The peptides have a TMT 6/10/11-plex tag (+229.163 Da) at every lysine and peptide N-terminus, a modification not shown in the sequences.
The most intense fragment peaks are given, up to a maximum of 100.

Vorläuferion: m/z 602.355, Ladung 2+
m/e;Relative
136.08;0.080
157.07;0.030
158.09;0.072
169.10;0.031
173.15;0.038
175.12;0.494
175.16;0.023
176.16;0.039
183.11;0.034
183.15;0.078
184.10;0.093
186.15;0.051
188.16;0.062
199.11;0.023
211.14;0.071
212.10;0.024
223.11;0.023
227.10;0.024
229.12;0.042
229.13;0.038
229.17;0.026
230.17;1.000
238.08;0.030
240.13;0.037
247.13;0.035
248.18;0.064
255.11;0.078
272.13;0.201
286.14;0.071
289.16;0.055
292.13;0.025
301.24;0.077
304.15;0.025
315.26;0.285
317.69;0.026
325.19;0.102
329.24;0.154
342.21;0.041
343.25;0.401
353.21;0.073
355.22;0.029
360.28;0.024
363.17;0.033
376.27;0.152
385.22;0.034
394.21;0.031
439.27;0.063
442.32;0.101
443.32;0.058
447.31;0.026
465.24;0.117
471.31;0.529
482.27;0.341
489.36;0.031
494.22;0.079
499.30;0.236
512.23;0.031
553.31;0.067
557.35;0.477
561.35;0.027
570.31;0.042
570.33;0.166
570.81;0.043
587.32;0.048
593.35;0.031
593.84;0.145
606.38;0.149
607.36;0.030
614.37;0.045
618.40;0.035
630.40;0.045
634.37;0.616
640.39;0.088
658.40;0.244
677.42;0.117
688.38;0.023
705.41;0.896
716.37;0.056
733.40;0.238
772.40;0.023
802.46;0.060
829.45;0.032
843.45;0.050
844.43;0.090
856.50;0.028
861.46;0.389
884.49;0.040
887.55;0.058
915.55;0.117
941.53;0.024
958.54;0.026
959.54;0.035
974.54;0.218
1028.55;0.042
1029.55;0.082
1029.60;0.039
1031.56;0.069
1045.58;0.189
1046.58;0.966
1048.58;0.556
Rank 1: LQYAPLNR, very high, 99%
Monoisotopic mass: 1202.6974 Da; Explained intensity: 57%; Cleavages seen: 7 of 7; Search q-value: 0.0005; Species: Drosophila melanogaster; Stretches of unproven order: none
Matched peaks:
| m/z | ion |
|---|---|
| 175.12 | y1 |
| 289.16 | y2 |
| 499.30 | y4 |
| 570.33 | y5 |
| 733.40 | y6 |
| 861.46 | y7 |
| 343.25 | b1 |
| 471.31 | b2 |
| 634.37 | b3 |
| 705.41 | b4 |
| 802.46 | b5 |
| 915.55 | b6 |
| 1029.60 | b7 |
| 158.09 | y1-NH3 |
| 272.13 | y2-NH3 |
| 385.22 | y3-NH3 |
| 482.27 | y4-NH3 |
| 553.31 | y5-NH3 |
| 716.37 | y6-NH3 |
| 844.43 | y7-NH3 |
| 688.38 | b4-NH3 |
| 315.26 | a1 |
| 443.32 | a2 |
| 606.38 | a3 |
| 677.42 | a4 |
| 887.55 | a6 |
| 593.35 | precursor-H2O^2 |
| 593.84 | precursor-NH3^2 |
| 169.10 | internal AP |
| 183.15 | internal PL-CO |
| 211.14 | internal PL |
| 292.13 | internal QY |
| 325.19 | internal PLN |
| 363.17 | internal QYA |
| 136.08 | imm Y |
| 230.17 | intact tag |

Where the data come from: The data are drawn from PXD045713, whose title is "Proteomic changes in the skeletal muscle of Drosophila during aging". The material is from Drosophila melanogaster. Thoraces (50 per sample) homogenised in 8 M urea, LysC/trypsin digestion, TMT 10-plex labelling, pooled, basic pH reverse-phase fractionation, acidic pH C18 nanoLC-MS/MS on Orbitrap Fusion, data-dependent HCD. Conditions of this sample: run type: fraction series; strain: w1118; material: thorax (skeletal muscle), male; mixed conditions: age 1 week and 8 weeks; fraction: 2. Protein digestion was performed with trypsin. Instrument: Orbitrap Fusion, HCD.